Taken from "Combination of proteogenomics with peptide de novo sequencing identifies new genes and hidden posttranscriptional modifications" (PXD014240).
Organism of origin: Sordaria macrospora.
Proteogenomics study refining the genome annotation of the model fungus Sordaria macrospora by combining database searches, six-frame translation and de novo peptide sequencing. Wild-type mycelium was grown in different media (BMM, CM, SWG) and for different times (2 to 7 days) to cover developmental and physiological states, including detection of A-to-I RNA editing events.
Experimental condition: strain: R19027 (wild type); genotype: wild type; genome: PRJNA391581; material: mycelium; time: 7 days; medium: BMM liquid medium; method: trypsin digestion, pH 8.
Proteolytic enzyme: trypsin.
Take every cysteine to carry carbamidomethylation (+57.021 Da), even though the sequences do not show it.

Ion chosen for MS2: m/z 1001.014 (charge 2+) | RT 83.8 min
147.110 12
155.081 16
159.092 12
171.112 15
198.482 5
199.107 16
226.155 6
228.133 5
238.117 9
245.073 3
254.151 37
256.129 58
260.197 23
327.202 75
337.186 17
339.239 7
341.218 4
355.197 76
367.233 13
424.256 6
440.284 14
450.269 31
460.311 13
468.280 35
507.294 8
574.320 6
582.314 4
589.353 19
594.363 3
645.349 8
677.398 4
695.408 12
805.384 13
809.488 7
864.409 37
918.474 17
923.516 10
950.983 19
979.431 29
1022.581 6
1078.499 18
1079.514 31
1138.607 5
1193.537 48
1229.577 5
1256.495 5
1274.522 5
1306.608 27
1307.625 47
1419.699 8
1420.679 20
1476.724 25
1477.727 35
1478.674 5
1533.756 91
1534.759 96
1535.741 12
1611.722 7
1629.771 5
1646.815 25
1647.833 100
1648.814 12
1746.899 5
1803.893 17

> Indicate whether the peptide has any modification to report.
Negative.

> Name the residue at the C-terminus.
The residue is lysine (K).

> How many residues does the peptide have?
Peptide length = 19 residues.

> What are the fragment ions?
1534.759 [y14 M+1], 1533.756 [y14], 355.197 [b4], 327.202 [a4], 256.129 [b3], 1193.537 [y10], 254.151 [internal PGV], 864.409 [y7], 1477.727 [y13 M+1], 468.280 [b5], 450.269 [b5-H2O], 979.431 [y8], 1306.608 [y11], 1646.815 [y15], 1476.724 [y13], 260.197 [y2], 589.353 [y5], 1078.499 [y9], 337.186 [b4-H2O], 199.107 [b2], 155.081 [internal PG], 171.112 [a2], 440.284 [a5], 460.311 [y4], 367.233 [internal PGVI], 695.408 [b8], 923.516 [b10], 238.117 [b3-H2O], 507.294 [b6-H2O], 1419.699 [y12], 424.256 [internal PGVIG], 1022.581 [b11], 228.133 [a3], 582.314 [b7], 677.398 [b8-H2O], 341.218 [internal IGGL]

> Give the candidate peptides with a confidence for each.
1. TPGVIGGLLDVDCDESIIK (confident, 99%)

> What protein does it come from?
Clathrin heavy chain (SMACR_05963, A0A8S8ZQY1), residues 819 to 837.